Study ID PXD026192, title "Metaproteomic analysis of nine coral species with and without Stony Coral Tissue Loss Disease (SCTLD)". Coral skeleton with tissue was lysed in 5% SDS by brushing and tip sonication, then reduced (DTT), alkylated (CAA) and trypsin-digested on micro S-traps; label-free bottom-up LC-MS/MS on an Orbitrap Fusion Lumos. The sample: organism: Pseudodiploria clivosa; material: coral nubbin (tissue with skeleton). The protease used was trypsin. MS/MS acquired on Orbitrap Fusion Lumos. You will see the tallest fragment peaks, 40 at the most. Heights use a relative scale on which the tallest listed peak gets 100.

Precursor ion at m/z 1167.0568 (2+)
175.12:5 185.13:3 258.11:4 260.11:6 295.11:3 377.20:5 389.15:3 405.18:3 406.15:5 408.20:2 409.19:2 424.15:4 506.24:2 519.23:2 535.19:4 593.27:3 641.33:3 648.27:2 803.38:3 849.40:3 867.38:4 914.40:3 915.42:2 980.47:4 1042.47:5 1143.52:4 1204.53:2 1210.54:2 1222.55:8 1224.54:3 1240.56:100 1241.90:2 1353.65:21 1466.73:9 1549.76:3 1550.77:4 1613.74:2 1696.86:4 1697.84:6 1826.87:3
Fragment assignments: 175.12 [y1+ +R], 377.20 [y3+ +AM], 506.24 [y4+ +E], 593.27 [y5+ +S], 914.40 [y8+ +SSF], 1042.47 [y10+ +GA], 1143.52 [y11+ +T], 1240.56 [y12+ +P], 1353.65 [y13+ +L], 1466.73 [y14+ +L], 185.13 [b2+ +LA], 867.38 [b7+], 980.47 [b8+ +L], 1222.55 [y12-H2O+], 1549.76 [y15-CH4SO+], 803.38 [b7-CH4SO+], 258.11 [internal QE], 260.11 [internal MQ], 295.11 [internal FM(ox)], 389.15 [internal MQE], 405.18 [internal QEF], 406.15 [internal EFM(ox)-H2O], 408.20 [internal FM(ox)L], 424.15 [internal EFM(ox)], 1550.77 [y15-CH4SO+ isotope]
Candidate: LAMQEFM(ox)LLPTGASSFSEAMR [60%] / LAM(ox)QEFMLLPTGASSFSEAMR [35%]
Same sequence; the site is what is uncertain.